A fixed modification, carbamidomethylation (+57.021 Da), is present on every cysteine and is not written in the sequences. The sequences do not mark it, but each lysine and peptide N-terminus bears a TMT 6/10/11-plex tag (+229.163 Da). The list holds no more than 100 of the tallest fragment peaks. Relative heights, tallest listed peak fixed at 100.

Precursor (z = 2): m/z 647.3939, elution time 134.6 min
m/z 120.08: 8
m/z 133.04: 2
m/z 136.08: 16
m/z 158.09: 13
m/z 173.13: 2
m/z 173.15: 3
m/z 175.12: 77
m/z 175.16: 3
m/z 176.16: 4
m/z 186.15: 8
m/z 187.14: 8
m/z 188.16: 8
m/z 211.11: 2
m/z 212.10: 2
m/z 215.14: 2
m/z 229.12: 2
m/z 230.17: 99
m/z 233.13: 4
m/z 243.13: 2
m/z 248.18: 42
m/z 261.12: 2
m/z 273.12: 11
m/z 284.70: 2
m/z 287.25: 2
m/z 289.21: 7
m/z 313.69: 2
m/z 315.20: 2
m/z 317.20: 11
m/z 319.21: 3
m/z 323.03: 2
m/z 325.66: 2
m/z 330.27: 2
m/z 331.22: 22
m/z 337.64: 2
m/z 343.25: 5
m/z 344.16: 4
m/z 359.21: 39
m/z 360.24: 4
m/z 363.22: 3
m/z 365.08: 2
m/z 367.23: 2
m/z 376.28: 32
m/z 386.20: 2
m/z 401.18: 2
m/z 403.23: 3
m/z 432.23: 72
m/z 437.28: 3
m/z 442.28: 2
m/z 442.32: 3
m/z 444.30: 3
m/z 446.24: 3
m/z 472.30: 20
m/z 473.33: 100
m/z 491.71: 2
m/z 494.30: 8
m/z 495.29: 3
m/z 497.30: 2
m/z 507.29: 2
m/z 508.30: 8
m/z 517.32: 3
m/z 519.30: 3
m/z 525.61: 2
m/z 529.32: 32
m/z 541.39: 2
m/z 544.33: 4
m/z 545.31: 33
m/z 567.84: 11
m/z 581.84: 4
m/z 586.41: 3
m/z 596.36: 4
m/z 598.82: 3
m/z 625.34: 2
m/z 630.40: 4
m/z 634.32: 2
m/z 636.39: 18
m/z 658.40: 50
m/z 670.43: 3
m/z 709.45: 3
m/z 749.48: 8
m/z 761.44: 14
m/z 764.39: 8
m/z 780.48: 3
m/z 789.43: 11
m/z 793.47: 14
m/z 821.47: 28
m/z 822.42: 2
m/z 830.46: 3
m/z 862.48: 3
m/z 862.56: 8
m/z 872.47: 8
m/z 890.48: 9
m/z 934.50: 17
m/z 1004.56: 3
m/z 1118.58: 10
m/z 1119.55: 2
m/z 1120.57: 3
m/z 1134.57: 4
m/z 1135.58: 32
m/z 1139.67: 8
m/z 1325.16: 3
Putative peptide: SDILYPK
Match confidence: 0.98
Mods: only the fixed ones
Monoisotopic mass: 1292.7746 Da
Cleavages seen: 6 of 6
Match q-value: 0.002
From protein: DNA-directed RNA polymerase III subunit RPC5 (POLR3E, Q9NVU0)
Assignments: 473.33 -> y2 | 230.17 -> cleaved tag | 432.23 -> b2 | 658.40 -> b4 | 545.31 -> b3 | 376.28 -> y1 | 821.47 -> b5 | 636.39 -> y3 | 136.08 -> imm Y | 793.47 -> a5 | 317.20 -> b1 | 749.48 -> y4 | 862.56 -> y5 | 289.21 -> a1 | 630.40 -> a4 | 517.32 -> a3
Further peaks fit a co-eluting peptide: ELGPYTLDR (2+, m/z 646.86): 175.12 -> y1 | 403.23 -> y3 | 472.30 -> b2 | 529.32 -> b3 | 764.39 -> y6 | 789.43 -> b5 | 890.48 -> b6 | 934.50 -> y8

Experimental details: The sample under study is from Homo sapiens. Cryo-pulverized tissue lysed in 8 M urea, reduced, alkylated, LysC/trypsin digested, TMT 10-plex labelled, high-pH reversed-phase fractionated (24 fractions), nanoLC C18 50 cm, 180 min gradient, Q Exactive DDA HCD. Conditions of this sample: material: lung tissue; clinical group: never-smoker lung adenocarcinoma without EGFR or ALK alteration; extract: tryptic peptides, high-pH reversed-phase fraction, global proteome; fraction: 7. Enzymatic digestion was performed using trypsin. Instrument used: Q Exactive. Fragmentation used: HCD.